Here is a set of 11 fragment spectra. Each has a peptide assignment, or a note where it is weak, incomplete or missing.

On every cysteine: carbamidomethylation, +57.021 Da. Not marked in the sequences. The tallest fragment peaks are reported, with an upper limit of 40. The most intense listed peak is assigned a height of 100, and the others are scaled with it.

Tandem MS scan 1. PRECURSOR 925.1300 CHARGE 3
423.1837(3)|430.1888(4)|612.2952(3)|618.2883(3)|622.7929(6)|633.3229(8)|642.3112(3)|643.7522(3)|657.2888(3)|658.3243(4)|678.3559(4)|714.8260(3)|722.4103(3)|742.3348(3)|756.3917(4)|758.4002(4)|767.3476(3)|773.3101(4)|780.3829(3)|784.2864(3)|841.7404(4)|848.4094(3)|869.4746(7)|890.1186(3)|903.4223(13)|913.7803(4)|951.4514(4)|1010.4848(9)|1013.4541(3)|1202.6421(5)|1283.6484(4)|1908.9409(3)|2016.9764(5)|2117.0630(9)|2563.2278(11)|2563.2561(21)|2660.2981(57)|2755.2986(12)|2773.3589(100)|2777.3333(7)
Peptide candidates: {"LPPGEYVLVPSTFEPHKDGDFCIR": 0.90}
Order not shown by the fragments: P3-Y6, P10-E14, P15-H16, K17-D18, G19-R24
Peak annotations:
- 622.7929: y10^2
- 756.3917: b7
- 767.3476: y6
- 869.4746: b8
- 903.4223: y15^2
- 1010.4848: y8
- 2117.0630: y18
- 2563.2278: y22
- 2660.2981: y23
- 2773.3589: prec

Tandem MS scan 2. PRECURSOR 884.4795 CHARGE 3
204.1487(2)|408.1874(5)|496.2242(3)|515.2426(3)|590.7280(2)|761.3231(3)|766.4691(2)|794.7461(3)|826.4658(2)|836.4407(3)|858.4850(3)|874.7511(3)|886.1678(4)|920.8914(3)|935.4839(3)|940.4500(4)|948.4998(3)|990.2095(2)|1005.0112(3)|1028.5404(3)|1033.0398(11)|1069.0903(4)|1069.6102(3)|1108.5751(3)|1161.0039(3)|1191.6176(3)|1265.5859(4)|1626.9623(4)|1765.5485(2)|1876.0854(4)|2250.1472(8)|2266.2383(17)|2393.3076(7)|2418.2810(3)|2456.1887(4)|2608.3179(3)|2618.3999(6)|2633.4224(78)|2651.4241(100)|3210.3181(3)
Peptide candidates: {"EQKEDFTFVSLLTRPEVITALSK": 0.60, "other": 0.40}
Peak annotations:
- 515.2426: b4
- 1069.0903: y19^2
- 1108.5751: b19-18^2
- 1626.9623: y15
- 2266.2383: y20
- 2418.2810: b21
- 2651.4241: prec

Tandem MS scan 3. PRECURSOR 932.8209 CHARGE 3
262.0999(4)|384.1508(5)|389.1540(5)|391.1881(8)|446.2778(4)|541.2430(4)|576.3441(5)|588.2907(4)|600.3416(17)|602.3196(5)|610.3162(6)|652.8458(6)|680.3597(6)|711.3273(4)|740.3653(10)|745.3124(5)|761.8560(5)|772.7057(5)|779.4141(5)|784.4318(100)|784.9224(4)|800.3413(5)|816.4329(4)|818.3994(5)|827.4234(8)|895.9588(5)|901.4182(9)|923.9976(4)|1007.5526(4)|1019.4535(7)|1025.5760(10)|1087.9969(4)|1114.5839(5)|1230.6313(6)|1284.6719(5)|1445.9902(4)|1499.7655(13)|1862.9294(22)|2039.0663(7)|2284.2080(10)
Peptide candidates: {"EVLGDMLLTKPTEASADQLPSPSQLR": 0.60, "other": 0.40}
Peak annotations:
- 600.3416: y5
- 610.3162: internal-PSPSQL
- 740.3653: b7-18
- 784.4318: y7
- 1025.5760: y9
- 1284.6719: y24^2
- 2039.0663: y19

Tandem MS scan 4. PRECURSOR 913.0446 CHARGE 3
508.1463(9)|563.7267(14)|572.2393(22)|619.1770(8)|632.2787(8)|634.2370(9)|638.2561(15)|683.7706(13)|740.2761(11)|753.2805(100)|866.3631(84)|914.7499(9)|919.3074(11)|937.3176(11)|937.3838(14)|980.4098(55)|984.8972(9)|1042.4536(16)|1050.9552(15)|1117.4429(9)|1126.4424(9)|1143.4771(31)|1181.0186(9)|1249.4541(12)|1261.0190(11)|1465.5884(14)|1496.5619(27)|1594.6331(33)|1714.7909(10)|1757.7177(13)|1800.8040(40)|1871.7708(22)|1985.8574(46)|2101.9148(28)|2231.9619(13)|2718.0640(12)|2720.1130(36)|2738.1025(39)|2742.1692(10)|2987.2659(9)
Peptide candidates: {"ESCEMNWSDKVEVYNIDDTCSR": 0.99}
Source protein: Tektin-4 (Tekt4, Q149S1) | Order not shown by the fragments: E1-S2, N6-W7, S8-K10, E12-V13, D18-R22
Peak annotations:
- 563.7267: y9-17^2
- 572.2393: y9^2
- 619.1770: b5-18
- 634.2370: b10^2
- 638.2561: y5
- 683.7706: b11^2
- 753.2805: y6
- 866.3631: y7
- 919.3074: b7-18
- 937.3176: b7
- 980.4098: y8
- 1042.4536: y17-17^2
- 1050.9552: y17^2
- 1126.4424: y9-17
- 1143.4771: y9
- 1181.0186: y19^2
- 1249.4541: b10-18
- 1261.0190: y20^2
- 1594.6331: b13
- 1757.7177: b14
- 1800.8040: y15
- 1871.7708: b15
- 2231.9619: y18

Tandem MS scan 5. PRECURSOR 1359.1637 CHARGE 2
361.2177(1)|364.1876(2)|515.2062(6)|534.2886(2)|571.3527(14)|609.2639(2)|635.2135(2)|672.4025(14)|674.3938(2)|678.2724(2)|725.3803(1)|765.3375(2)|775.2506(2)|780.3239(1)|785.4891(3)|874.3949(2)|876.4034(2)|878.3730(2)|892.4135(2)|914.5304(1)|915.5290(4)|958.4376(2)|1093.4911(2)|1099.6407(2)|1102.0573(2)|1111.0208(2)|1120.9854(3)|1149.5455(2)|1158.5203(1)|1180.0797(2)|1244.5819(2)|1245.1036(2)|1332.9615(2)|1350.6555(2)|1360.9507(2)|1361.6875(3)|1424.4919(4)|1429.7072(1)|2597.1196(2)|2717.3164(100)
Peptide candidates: {"NDEGVYTLYMLDQNFEITPISVR": 0.90}
Source protein: Cell adhesion molecule CEACAM10 (Ceacam10, Q61400) | Order not shown by the fragments: N1-V5, T7-L8, Y9-F15, P19-I20, S21-R23
Peak annotations:
- 361.2177: y3
- 364.1876: internal-VYT
- 515.2062: b5
- 571.3527: y5
- 672.4025: y6
- 678.2724: b6
- 785.4891: y7
- 874.3949: b8-18
- 892.4135: b8
- 914.5304: y8
- 1102.0573: y18^2
- 1350.6555: prec-17^2
- 2717.3164: prec

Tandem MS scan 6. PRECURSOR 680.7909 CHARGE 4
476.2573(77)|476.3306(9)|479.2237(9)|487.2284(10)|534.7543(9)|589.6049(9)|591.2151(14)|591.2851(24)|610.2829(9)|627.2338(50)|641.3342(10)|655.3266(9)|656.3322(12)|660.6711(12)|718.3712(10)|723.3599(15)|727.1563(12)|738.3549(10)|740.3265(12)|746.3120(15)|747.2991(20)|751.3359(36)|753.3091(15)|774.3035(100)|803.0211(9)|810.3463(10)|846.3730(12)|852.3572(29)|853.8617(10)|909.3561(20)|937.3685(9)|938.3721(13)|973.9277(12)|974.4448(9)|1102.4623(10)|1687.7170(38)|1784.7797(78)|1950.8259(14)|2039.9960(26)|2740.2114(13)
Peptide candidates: {"HSGTEDFYPYNHGISYTCDPGFR": 0.90}
Order not shown by the fragments: H1-D6, P9-G13, S15-Y16, T17-C18, P20-R23
Peak annotations:
- 476.2573: y4
- 591.2851: y5
- 627.2338: b6
- 746.3120: a7
- 753.3091: b13^2
- 774.3035: b7
- 852.3572: y7
- 937.3685: b8
- 973.9277: y16^2
- 1102.4623: y9
- 1687.7170: b15-18

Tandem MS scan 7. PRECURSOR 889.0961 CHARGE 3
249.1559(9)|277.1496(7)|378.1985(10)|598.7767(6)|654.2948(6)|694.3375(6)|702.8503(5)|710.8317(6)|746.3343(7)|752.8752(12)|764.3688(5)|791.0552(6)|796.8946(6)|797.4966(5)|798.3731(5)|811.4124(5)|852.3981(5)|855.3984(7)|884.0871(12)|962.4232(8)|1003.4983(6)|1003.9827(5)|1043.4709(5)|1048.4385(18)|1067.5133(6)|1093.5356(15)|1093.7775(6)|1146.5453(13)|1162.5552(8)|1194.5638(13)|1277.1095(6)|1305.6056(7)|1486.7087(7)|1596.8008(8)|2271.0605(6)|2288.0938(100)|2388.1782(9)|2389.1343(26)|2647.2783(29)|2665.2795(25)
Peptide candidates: {"IYTPGQSWHPYLEPQGTIYCVR": 0.90}
Source protein: Chordin-like protein 2 (Chrdl2, Q8VEA6) | Order not shown by the fragments: I1-Y2, P4-G5, S7-E13, P14-G16, T17-R22
Peak annotations:
- 249.1559: a2
- 277.1496: b2
- 378.1985: b3
- 811.4124: y6
- 1003.4983: y16^2
- 1067.5133: y17^2
- 1093.5356: y9
- 2271.0605: y19-17
- 2288.0938: y19
- 2389.1343: y20
- 2665.2795: prec

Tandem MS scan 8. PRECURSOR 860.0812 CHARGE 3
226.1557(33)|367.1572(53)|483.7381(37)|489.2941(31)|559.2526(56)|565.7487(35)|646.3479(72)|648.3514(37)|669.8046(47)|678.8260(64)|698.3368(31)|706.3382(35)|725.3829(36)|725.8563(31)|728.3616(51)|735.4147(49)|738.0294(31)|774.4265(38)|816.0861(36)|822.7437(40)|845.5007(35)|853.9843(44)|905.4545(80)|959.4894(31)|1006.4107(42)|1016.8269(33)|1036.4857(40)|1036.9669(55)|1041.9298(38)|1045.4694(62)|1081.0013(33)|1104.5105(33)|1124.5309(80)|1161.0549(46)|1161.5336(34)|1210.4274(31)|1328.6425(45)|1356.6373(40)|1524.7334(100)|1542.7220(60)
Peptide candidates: {"ISNLEHLGEDFTVSMMQGTMLPK": 0.90}
Source protein: Hydrocephalus-inducing protein (Hydin, Q80W93) | Order not shown by the fragments: I1-T12, G18-K23
Peak annotations:
- 226.1557: y2-18
- 646.3479: y6
- 678.8260: b12^2
- 728.3616: b13^2
- 774.4265: y7
- 905.4545: y8
- 1036.4857: y9
- 1036.9669: b19-18^2
- 1328.6425: a12
- 1356.6373: b12
- 1524.7334: b14-18
- 1542.7220: b14

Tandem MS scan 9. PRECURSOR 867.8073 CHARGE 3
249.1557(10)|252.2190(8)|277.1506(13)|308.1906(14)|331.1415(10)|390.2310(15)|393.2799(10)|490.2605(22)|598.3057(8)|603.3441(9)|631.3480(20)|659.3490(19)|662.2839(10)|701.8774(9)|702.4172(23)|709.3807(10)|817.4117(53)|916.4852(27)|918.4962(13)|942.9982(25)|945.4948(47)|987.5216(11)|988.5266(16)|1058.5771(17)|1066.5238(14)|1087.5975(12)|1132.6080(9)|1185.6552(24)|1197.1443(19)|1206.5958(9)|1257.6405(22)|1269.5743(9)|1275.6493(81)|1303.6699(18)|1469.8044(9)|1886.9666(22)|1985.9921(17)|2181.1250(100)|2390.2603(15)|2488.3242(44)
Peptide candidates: {"LPPLPVTPGMEGAGVVVAVGEGVGDRK": 0.90}
Source protein: Synaptic vesicle membrane protein VAT-1 homolog (Vat1, Q62465) | Order not shown by the fragments: P2-L4, P5-E11, G12-V15, G20-E21, G22-K27
Peak annotations:
- 631.3480: y6
- 817.4117: y8
- 916.4852: y9
- 987.5216: y10
- 1132.6080: b11
- 1185.6552: y12
- 1469.8044: y16
- 2181.1250: y23
- 2488.3242: y26

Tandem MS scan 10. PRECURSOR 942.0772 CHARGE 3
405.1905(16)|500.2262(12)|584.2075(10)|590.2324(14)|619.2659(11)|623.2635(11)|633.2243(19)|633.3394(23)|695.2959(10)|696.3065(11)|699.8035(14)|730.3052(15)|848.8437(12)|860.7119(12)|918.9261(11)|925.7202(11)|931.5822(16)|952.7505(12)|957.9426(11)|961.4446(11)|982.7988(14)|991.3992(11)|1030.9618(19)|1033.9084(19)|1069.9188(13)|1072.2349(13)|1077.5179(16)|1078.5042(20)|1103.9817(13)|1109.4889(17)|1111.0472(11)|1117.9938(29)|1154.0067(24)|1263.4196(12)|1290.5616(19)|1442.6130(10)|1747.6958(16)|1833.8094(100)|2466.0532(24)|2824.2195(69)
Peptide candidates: {"NMLCAGTQDPGKDACQGDSGGALVCNK": 0.60, "other": 0.40}
Peak annotations:
- 590.2324: b5
- 633.3394: y5
- 730.3052: b14^2
- 991.3992: b9
- 1077.5179: y11
- 1109.4889: y22-17^2
- 1117.9938: y22^2
- 1442.6130: b14-17
- 1747.6958: b16
- 1833.8094: y18
- 2466.0532: y24
- 2824.2195: prec

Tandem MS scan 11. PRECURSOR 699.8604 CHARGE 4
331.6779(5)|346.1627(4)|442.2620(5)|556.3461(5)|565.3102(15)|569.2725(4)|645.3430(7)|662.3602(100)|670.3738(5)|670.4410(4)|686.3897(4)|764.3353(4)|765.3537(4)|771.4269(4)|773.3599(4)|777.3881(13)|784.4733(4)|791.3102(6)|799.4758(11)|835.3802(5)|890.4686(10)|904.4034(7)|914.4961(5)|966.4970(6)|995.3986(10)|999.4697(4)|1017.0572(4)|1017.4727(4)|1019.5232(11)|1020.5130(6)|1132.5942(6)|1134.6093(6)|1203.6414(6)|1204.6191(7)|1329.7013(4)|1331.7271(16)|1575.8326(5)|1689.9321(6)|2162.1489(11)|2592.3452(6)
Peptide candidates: {"GFMDGKQACILMIKALELDPNLYR": 0.99}
Source protein: Myosin-11 (Myh11, O08638) | Order not shown by the fragments: G1-F2, M3-Q7, M12-I13, N21-R24
Peak annotations:
- 442.2620: internal-KALE
- 565.3102: y4
- 645.3430: y5-17
- 662.3602: y5
- 764.3353: b7
- 777.3881: y6
- 835.3802: b8
- 890.4686: y7
- 995.3986: b9
- 1017.0572: y17^2
- 1019.5232: y8
- 1132.5942: y9
- 1203.6414: y10
- 1331.7271: y11
- 1575.8326: y13
- 2592.3452: y22

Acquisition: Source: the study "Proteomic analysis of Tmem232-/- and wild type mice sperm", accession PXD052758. Biological source: Mus musculus. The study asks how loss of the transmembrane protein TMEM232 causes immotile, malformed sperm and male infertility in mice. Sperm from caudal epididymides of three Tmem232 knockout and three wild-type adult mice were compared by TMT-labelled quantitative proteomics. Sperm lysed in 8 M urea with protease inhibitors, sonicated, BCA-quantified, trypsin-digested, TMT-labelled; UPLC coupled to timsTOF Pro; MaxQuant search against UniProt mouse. The proteins underwent trypsin digestion. Instrument of acquisition: timsTOF Pro. Fragment peaks have been charge-reduced to 1+ wherever their charge could be determined.